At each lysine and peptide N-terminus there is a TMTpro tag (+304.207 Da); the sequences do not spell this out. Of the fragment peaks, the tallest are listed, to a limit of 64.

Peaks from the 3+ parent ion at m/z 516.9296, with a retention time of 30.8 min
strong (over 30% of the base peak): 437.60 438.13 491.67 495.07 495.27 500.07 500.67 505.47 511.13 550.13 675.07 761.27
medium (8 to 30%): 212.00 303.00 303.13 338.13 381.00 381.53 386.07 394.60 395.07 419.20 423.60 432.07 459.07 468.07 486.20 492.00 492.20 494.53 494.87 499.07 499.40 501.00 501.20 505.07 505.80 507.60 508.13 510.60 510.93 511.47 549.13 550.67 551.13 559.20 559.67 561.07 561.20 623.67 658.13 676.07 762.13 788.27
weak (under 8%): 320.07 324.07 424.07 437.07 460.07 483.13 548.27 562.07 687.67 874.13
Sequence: NMPNLNEEQR - 99%
Error: -1.1 ppm
Backbone bonds with an ion: 9 of 9
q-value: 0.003
Protein match: Immunoglobulin G-binding protein A (spa, P38507)
Taxon: Staphylococcus aureus
Observed mass: 1547.767 Da
Labelled peaks: 303.00 [y(2)], 324.07 [b(3) 2+], 338.13 [y(5) 2+], 394.60 [y(6) 2+], 419.20 [b(1)], 432.07 [y(3)], 437.60 [b(5) 2+], 495.07 [b(6) 2+], 500.07 [y(8) 2+], 511.13 [precursor-H2O 3+], 550.13 [b(2)], 559.20 [b(7) 2+], 561.20 [y(4)], 562.07 [y(4) isotope], 623.67 [b(8) 2+], 675.07 [y(5)], 676.07 [y(5) isotope], 687.67 [b(9) 2+], 761.27 [b(4)], 762.13 [b(4) isotope], 788.27 [y(6)], 874.13 [b(5)]

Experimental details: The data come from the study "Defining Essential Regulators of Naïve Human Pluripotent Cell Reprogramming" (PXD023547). The analysed material came from Homo sapiens. Experimental condition: material: pluripotent stem cell chromatin; extract: anti-PCGF3+5 chromatin immunoprecipitation (RIME). The proteins had been digested by trypsin. The peptide ions were fragmented by CID; the mass spectrometer was Orbitrap Fusion Lumos. Fragments were measured at unit resolution, so match them within 0.5 m/z.